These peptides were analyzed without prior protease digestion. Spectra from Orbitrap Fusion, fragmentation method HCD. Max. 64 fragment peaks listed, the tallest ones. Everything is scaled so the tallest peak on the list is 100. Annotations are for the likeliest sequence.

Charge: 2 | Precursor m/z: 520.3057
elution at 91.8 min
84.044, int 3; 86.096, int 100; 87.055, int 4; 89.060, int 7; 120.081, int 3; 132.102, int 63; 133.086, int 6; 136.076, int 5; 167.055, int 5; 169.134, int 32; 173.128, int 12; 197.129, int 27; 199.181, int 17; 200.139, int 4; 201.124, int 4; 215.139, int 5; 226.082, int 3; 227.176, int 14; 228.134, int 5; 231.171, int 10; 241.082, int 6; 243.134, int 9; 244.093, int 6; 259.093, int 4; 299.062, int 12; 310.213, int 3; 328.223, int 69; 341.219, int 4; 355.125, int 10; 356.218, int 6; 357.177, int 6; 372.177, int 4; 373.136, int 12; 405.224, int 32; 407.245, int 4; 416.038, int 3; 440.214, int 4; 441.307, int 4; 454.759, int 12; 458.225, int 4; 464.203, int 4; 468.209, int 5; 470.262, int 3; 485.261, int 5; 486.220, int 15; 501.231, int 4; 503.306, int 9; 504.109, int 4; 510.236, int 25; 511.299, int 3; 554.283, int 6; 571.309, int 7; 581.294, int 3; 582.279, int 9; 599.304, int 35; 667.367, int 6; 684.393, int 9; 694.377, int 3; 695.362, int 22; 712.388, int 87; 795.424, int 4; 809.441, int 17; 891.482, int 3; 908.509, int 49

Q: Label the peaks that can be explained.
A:
- 132.102: y1
- 231.171: y2
- 328.223: y3
- 441.307: y4
- 684.393: y6
- 227.176: b2
- 356.218: b3
- 485.261: b4
- 599.304: b5
- 712.388: b6
- 809.441: b7
- 908.509: b8
- 310.213: y3-H2O
- 667.367: y6-NH3
- 795.424: y7-H2O
- 581.294: b5-H2O
- 582.279: b5-NH3
- 694.377: b6-H2O
- 695.362: b6-NH3
- 891.482: b8-NH3
- 199.181: a2
- 571.309: a5
- 511.299: precursor-H2O²⁺
- 169.134: internal PV-CO
- 197.129: internal PV
- 200.139: internal NI-CO
- 215.139: internal LE-CO
- 226.082: internal EN-H2O
- 228.134: internal NI
- 241.082: internal EE-H2O
- 243.134: internal LE
- 244.093: internal EN
- 259.093: internal EE
- 355.125: internal EEN-H2O
- 357.177: internal ENI
- 372.177: internal LEE
- 373.136: internal EEN
- 486.220: internal LEEN
- 84.044: Imm-E-H2O
- 86.096: Imm-L/I
- 87.055: Imm-N

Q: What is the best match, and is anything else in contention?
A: ILEENIPVL
Est. probability: 99%

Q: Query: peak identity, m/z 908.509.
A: m/z 908.509 = b8; the first 8 residues (ILEENIPV), charge 1+.